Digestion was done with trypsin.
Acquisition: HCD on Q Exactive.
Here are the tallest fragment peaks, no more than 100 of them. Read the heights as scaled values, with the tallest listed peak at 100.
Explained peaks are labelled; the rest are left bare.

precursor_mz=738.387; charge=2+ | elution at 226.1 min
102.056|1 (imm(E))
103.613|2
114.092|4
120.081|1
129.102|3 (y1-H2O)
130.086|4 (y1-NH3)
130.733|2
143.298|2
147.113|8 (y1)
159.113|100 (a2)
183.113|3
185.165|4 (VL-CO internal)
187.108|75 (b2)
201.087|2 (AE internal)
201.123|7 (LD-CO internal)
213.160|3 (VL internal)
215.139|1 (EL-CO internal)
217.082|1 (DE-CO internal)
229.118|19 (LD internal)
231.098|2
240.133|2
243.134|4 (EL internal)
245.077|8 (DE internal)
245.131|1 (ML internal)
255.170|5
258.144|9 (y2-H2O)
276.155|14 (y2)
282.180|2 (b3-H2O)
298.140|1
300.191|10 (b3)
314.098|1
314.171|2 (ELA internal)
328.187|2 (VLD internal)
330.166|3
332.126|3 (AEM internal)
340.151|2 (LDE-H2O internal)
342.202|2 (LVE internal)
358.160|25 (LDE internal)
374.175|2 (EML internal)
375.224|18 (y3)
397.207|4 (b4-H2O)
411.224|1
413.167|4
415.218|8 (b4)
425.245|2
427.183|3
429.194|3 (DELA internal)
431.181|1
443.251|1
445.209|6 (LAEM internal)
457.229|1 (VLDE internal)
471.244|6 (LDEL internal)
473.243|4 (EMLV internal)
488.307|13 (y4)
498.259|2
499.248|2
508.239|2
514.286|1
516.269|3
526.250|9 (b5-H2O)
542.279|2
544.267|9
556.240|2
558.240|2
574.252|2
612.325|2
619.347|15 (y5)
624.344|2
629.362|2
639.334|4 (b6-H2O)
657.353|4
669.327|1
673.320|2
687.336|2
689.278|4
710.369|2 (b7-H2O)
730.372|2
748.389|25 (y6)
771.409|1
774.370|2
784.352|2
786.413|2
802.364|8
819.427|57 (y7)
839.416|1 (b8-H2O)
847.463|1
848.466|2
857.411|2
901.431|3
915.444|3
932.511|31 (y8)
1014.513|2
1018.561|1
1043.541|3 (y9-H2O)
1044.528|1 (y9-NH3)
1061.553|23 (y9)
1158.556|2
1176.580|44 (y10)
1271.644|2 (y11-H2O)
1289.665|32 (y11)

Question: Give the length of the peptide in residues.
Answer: Number of residues: 13.

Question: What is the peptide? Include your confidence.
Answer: SVLDELAEMLVEK - firm, 99%